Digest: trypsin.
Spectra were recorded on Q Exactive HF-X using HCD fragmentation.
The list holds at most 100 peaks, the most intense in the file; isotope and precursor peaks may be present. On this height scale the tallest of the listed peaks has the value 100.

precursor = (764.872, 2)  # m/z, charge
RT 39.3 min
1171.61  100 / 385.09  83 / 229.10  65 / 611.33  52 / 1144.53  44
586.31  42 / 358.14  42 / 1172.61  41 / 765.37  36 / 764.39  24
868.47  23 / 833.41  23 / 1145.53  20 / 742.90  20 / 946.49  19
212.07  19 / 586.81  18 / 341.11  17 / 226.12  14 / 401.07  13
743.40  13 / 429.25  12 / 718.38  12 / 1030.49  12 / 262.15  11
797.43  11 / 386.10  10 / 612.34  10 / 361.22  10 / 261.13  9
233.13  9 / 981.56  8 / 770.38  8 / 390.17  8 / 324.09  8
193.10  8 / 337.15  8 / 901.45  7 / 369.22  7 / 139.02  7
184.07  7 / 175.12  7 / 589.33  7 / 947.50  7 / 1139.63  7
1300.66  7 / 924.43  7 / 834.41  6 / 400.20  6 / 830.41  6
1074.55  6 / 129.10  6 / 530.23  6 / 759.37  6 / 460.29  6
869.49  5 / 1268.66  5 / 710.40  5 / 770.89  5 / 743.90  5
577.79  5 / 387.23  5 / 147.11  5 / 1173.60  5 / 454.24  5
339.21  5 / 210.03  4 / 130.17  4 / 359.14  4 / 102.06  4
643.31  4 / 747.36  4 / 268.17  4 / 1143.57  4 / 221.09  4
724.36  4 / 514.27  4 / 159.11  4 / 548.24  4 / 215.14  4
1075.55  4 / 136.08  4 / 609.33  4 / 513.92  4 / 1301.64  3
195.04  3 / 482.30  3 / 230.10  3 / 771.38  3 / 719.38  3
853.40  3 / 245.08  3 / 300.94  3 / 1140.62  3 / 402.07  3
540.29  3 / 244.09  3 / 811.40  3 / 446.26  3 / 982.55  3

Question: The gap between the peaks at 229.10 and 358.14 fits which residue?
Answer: A residue mass of 129.04, that of glutamate (E), matches the observed gap of 129.04.

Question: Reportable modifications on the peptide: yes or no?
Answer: No, none to report.

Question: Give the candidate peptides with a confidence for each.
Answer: NNEPQLDEEVVSR (confidence 99%)

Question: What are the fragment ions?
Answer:
102.06: immonium E
175.12: y1
212.07: b2-NH3
226.12: PQ internal
229.10: b2
230.10: b2 13C
244.09: NE internal
245.08: DE internal
262.15: y2
339.21: PQL internal
341.11: b3-NH3
358.14: b3
359.14: b3 13C
361.22: y3
454.24: PQLD internal
460.29: y4
577.79: y10-NH3 2+
586.31: y10 2+
586.81: y10 2+ 13C
589.33: y5
718.38: y6
719.38: y6 13C
833.41: y7
834.41: y7 13C
946.49: y8
947.50: y8 13C
1074.55: y9
1075.55: y9 13C
1171.61: y10
1172.61: y10 13C
1173.60: y10 13C2
1300.66: y11
Likely interfering peptide: ATLTIEAASDQPANK (2+), giving y1 147.11, b4 387.23, y4 429.25, y7 759.37, y8 830.41, y9 901.45, y10 1030.49, y11 1143.57